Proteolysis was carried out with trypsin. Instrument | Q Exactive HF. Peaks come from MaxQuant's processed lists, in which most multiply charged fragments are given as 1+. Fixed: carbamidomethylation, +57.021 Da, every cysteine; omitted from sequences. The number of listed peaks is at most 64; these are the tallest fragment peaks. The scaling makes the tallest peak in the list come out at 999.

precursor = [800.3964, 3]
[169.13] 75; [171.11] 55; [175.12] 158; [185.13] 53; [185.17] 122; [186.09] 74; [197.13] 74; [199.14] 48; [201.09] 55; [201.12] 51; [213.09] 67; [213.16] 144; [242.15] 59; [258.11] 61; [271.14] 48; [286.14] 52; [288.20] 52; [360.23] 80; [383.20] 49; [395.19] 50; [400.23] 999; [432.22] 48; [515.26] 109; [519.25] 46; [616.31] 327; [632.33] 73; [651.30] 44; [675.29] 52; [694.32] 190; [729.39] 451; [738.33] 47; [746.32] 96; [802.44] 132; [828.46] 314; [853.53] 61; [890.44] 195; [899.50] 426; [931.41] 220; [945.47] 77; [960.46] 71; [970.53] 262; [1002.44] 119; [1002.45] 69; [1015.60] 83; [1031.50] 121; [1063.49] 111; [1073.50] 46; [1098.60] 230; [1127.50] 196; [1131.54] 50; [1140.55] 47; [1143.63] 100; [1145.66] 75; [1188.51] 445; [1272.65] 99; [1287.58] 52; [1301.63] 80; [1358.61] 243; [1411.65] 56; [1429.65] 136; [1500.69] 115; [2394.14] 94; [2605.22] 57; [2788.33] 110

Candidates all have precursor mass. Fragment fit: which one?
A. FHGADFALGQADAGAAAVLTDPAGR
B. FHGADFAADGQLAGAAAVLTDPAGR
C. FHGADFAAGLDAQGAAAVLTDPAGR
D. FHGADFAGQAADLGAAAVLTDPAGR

Best fit: D
How many b and y ions does each candidate match? 15 for A, 15 for B, 15 for C and 18 for D.

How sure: 99%
Peak identities: 175.12 (y1+ +R) | 400.23 (y4+ +PAG) | 515.26 (y5+ +D) | 616.31 (y6+ +T) | 729.39 (y7+ +L) | 828.46 (y8+ +V) | 899.50 (y9+ +A) | 970.53 (y10+ +A) | 1098.60 (y12+ +GA) | 675.29 (b6+) | 746.32 (b7+ +A) | 931.41 (b9+ +GQ) | 1002.44 (b10+ +A) | 1188.51 (b12+ +AD) | 651.30 (b13++ +L) | 1358.61 (b14+ +G) | 1429.65 (b15+ +A) | 1500.69 (b16+ +A) | 383.20 (y4-NH3+) | 1411.65 (b15-H2O+) | 171.11 (internal LG) | 185.17 (internal VL-CO) | 186.09 (internal GQ) | 213.09 (internal DP) | 213.16 (internal VL) | 242.15 (internal LGA) | 258.11 (internal AAD) | 271.14 (internal QAA) | 286.14 (internal DLG)